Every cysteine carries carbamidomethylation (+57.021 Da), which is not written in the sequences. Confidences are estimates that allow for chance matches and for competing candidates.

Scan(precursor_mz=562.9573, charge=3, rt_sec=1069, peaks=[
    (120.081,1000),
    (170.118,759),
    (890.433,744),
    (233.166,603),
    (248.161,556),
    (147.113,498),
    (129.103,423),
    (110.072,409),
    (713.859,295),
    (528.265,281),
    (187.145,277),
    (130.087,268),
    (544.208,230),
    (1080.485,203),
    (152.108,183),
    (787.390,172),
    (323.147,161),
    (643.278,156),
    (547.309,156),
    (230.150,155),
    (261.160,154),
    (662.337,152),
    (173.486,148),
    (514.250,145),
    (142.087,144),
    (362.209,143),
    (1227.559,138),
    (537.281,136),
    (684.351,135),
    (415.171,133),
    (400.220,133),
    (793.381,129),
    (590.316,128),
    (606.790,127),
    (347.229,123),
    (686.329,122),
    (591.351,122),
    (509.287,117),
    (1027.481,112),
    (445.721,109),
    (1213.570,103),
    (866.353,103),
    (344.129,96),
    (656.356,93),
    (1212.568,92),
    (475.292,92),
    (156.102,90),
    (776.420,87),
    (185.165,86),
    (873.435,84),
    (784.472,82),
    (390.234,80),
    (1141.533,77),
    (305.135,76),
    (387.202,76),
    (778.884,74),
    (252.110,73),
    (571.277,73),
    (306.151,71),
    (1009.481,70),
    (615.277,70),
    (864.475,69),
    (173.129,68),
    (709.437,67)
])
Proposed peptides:
1. IFK(hib)ANHPMDAEVTK | 0.90
Mods: hydroxyisobutyrylation on K3
Elemental formula: C75H119N19O23S
Calculated monoisotopic mass: 1685.8447 Da
Backbone bonds with an ion: 12 of 13
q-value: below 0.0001
Protein: AP-2 complex subunit alpha-1 (Ap2a1, P17426)
Location: 892-905
Peaks accounted for: imm. H at 110.072, imm. F at 120.081, y1-18 at 129.103, y1-17 at 130.087, y1 at 147.113, y2-18 at 230.150, a2 at 233.166, y2 at 248.161, internal NH at 252.110, b2 at 261.160, internal ANH at 323.147, internal PMD at 344.129, y3 at 347.229, internal FK(hib) at 362.209, internal K(hib)AN at 400.220, y8^2+ at 445.721, b3 at 475.292, y9^2+ at 514.250, internal K(hib)ANH at 537.281, internal PMDAE at 544.208, y5 at 547.309, y10^2+ at 571.277, y11^2+ at 606.790, internal PMDAEV at 643.278, y6 at 662.337, y12^2+ at 713.859, y13-17^2+ at 778.884, y13^2+ at 787.390, y7 at 793.381, y8 at 890.433, y9-18 at 1009.481, y9 at 1027.481, y10 at 1141.533, y11 at 1212.568, y11 13C at 1213.570

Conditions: Species of origin: Mus musculus. The protein sample was treated with trypsin for digestion. Instrument: Q Exactive Plus, HCD.